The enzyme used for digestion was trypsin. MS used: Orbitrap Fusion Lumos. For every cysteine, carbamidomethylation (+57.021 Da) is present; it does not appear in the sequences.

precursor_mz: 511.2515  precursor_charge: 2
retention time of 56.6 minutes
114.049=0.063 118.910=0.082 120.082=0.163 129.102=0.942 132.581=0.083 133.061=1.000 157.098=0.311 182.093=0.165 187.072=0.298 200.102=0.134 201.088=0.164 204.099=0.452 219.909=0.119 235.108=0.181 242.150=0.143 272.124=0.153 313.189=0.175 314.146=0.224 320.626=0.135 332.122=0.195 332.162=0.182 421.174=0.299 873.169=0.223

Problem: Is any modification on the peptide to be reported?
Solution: Nope.

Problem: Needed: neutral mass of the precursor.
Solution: Result 1020.488 Da; calc: (m/z − 1.00728) × 2.

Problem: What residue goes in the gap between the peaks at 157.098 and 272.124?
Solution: Gap: 115.026 | Match: aspartate (D) | Residue mass: 115.027

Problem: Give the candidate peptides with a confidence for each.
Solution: GVDSFAIQAN
Chance of being right: 99%

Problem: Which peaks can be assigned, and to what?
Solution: 120.08: F immonium, 129.10: a2, 133.06: y1, 157.10: b2, 187.07: y2-NH3, 200.10: int QA, 204.10: y2, 235.11: int SF, 242.15: int IQ, 272.12: b3, 313.19: int AIQ, 314.15: y3-H2O, 421.17: int DSFA

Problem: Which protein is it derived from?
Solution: 3-oxoacyl-[acyl-carrier-protein] reductase FabG (fabG, P0A0H9), residues 53 to 62.

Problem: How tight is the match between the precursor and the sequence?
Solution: The expected m/z is 511.2511, making the error +0.8 ppm.